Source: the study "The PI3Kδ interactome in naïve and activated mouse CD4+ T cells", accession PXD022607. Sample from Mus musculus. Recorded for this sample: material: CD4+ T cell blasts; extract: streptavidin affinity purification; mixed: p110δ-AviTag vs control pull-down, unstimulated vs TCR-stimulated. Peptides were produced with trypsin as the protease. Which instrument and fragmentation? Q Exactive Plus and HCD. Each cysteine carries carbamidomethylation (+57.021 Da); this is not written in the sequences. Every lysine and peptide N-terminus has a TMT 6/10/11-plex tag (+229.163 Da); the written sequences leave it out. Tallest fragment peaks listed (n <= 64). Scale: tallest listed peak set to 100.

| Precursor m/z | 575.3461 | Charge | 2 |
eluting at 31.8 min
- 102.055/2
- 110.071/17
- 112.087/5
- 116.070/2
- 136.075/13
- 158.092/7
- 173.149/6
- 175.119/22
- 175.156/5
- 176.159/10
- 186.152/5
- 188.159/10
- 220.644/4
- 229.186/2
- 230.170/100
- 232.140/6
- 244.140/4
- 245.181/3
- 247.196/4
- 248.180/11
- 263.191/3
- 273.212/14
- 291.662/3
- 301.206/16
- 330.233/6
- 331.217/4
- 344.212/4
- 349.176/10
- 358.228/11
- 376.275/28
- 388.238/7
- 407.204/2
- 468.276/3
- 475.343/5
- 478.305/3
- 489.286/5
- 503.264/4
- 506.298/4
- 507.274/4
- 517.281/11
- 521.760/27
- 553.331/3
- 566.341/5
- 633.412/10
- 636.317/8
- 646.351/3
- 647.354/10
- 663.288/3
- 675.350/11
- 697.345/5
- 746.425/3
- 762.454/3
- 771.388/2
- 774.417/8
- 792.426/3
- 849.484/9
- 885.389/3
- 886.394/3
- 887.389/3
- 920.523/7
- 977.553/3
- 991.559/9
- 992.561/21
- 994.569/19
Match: ASEGTVK
P(correct): 0.95
Other contenders: n/a
Theoretical neutral mass: 1148.6807 Da; Precursor error: -2.6 ppm; Share of listed intensity explained: 44%; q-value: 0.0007; From protein: Replication factor C subunit 1 (Rfc1, P35601); Residues: 28-34; Residues the ladder does not order: G4-T5
Labelled peaks:
102.055,imm E
230.170,whole tag
273.212,a1
301.206,b1
376.275,y1
388.238,b2
475.343,y2
489.286,a3
517.281,b3
566.341,parent-H2O²⁺
633.412,y4
647.354,a5
675.350,b5
746.425,a6
762.454,y5
774.417,b6
849.484,y6